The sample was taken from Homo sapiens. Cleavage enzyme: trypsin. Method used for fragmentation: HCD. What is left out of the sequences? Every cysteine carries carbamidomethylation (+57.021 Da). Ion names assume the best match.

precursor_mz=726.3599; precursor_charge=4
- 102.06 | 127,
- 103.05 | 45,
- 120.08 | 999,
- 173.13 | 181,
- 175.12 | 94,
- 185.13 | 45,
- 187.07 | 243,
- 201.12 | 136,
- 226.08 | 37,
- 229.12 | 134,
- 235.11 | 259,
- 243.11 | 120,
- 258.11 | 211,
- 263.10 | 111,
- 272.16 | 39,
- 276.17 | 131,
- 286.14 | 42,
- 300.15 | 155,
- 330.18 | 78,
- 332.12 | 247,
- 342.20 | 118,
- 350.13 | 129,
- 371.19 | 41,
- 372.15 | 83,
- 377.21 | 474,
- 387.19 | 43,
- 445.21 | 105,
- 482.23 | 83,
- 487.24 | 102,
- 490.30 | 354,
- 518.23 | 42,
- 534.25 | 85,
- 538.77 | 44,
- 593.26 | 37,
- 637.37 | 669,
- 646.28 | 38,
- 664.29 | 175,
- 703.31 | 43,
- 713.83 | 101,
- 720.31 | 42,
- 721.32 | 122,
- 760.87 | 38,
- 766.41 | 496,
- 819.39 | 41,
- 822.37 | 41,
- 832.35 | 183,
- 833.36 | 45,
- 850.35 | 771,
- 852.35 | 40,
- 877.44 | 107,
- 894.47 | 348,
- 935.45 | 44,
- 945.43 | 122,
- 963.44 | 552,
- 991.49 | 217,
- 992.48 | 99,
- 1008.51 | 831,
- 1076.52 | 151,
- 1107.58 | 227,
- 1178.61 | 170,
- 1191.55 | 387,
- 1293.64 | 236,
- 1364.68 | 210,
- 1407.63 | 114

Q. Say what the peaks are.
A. 175.12 is y1 +R, 276.17 is y2 +T, 377.21 is y3 +T, 490.30 is y4 +L, 637.37 is y5 +F, 766.41 is y6 +E, 894.47 is y7 +Q, 1008.51 is y8 +N, 1107.58 is y9 +V, 1178.61 is y10 +A, 1293.64 is y11 +D, 1364.68 is y12 +A, 286.14 is b3 +TPS, 593.26 is b6 +SYG, 664.29 is b7 +A, 721.32 is b8 +G, 850.35 is b9 +E, 963.44 is b10 +L, 1076.52 is b11 +L, 1191.55 is b12 +D, 877.44 is y7-NH3, 991.49 is y8-NH3, 518.23 is b5-H2O, 646.28 is b7-H2O, 703.31 is b8-H2O, 832.35 is b9-H2O, 945.43 is b10-H2O, 1407.63 is b14-H2O, 935.45 is a10, 173.13 is internal SL-CO, 185.13 is internal LA, 187.07 is internal GE, 201.12 is internal SL, 229.12 is internal LD, 235.11 is internal FS, 243.11 is internal NQ, 258.11 is internal QE, 263.10 is internal DF, 272.16 is internal SLA, 300.15 is internal GEL, 332.12 is internal DFS-H2O, 342.20 is internal LLD, 350.13 is internal DFS, 371.19 is internal AGEL, 372.15 is internal NQE, 387.19 is internal SLAD, 102.06 is immonium E, 120.08 is immonium F

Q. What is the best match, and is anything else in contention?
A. TPSSYGAGELLDFSLADAVNQEFLTTR - very high